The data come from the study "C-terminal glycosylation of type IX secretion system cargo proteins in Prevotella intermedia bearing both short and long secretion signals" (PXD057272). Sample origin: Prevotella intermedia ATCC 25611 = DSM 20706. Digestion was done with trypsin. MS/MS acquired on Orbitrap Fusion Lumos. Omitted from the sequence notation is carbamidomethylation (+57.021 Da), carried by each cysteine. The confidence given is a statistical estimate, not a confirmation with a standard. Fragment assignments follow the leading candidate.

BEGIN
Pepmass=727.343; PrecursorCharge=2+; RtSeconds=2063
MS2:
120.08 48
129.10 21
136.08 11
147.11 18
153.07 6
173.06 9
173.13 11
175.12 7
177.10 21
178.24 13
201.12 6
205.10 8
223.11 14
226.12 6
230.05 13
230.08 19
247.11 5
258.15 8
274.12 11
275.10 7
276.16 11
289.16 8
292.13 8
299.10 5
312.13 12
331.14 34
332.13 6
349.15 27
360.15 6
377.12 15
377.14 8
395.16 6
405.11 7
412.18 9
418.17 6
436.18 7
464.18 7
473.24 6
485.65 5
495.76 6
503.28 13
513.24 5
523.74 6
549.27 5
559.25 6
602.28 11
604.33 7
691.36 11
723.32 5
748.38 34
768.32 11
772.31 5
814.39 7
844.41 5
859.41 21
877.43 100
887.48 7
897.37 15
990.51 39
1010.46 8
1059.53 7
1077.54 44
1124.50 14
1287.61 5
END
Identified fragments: 120.08 = Imm-F, 129.10 = y1-H2O, 147.11 = y1, 173.06 = b2, 173.13 = internal-SI-CO, 177.10 = internal-GF-CO, 201.12 = internal-SI, 205.10 = internal-GF, 230.08 = b3, 258.15 = y2-H2O, 274.12 = internal-GFS-H2O, 276.16 = y2, 292.13 = internal-GFS, 349.15 = a4, 360.15 = internal-GSTN, 377.14 = b4, 436.18 = a5, 464.18 = b5, 495.76 = y9 2+, 503.28 = y4, 559.25 = b6-H2O, 604.33 = y5, 691.36 = y6, 748.38 = y7, 859.41 = y8-H2O, 877.43 = y8, 990.51 = y9, 1059.53 = y10-H2O, 1077.54 = y10
Best hit: GDGFSIEGSTNIEK
Confidence: 99%
Elemental formula: C61H96N16O25
Explained intensity: 64%
Bonds covered: 11 of 13
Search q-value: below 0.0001
Species: Prevotella intermedia
Measured neutral mass: 1452.671 Da